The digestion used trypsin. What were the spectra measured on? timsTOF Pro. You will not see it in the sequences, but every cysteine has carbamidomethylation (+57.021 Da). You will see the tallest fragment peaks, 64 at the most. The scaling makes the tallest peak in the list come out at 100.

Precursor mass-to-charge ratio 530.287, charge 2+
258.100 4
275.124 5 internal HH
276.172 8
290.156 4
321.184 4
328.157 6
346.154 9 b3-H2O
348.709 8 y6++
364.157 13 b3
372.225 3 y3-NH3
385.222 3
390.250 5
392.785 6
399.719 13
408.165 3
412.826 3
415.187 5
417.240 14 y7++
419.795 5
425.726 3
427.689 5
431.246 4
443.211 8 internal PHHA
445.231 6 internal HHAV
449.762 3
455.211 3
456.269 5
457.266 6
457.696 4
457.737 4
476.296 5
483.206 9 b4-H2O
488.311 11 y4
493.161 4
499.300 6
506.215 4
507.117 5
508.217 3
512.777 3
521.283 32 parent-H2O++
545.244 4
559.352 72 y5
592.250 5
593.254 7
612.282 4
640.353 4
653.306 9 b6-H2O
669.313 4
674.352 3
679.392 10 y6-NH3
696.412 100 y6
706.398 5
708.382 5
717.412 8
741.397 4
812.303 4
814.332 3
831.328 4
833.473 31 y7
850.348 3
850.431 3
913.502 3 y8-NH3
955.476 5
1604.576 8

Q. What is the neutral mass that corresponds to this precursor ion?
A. Subtract 1.00728 from the m/z and multiply the result by 2: 1058.559 Da.

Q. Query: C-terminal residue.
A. Arginine, i.e. R.

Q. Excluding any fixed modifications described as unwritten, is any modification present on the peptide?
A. No reportable modification.

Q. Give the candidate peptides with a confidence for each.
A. EPHHAVITR, 99%

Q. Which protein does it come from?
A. Serotransferrin (A0A8C1RNZ1, Cyprinus carpio), residues 260 to 268 (not unique: other genes encoding it, 13).

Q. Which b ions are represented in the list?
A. b3.

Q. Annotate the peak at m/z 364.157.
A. What appears at m/z 364.157 is b3, namely the first 3 residues (EPH), charge 1+.

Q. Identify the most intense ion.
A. The peak at m/z 696.412 belongs to y6, i.e. the last 6 residues (HAVITR), charge 1+.